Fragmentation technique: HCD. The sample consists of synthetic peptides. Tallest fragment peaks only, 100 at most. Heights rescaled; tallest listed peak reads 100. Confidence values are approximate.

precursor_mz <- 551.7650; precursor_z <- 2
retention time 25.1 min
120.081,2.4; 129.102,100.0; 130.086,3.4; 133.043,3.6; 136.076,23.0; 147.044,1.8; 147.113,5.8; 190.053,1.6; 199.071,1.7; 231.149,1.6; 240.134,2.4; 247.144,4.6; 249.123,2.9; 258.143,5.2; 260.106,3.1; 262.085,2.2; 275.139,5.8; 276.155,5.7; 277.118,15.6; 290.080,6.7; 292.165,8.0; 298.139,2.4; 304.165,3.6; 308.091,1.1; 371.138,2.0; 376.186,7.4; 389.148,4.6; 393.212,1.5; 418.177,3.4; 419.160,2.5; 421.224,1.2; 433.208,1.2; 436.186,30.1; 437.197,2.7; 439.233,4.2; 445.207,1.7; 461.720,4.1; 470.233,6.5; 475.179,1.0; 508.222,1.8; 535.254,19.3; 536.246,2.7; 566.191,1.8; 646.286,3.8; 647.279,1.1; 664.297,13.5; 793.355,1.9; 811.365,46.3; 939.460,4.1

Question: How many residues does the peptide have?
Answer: 8 residues.

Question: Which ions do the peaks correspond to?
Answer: y1+ (147.113) | y2+ (276.155) | y3+ (436.186) | y4+ (535.254) | y5+ (664.297) | y6+ (811.365) | y7+ (939.460) | y7++ (470.233) | b2+ (292.165) | b3+ (439.233) | y1-H2O+ (129.102) | y1-NH3+ (130.086) | y2-H2O+ (258.143) | y3-H2O+ (418.177) | y3-NH3+ (419.160) | y5-H2O+ (646.286) | y6-H2O+ (793.355) | y7-NH3++ (461.720) | b2-NH3+ (275.139) | b3-H2O+ (421.224) | FE-CO internal (249.123) | VC(+57.02) internal (260.106) | C(+57.02)E-CO internal (262.085) | FE internal (277.118) | C(+57.02)E internal (290.080) | EVC(+57.02)-H2O internal (371.138) | FEV internal (376.186) | EVC(+57.02) internal (389.148) | imm(F) (120.081) | imm(C(cam)) (133.043) | imm(Y) (136.076)

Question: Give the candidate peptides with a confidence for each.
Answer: YKFEVC(+57.02)EK, probability 99%

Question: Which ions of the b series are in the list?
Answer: b2 and b3.

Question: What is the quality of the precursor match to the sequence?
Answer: The deviation from the calculated m/z of 551.7655 is -0.9 ppm.

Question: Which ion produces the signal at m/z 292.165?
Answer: You are looking at b2+ at m/z 292.165, which corresponds to the first 2 residues (YK), charge 1+.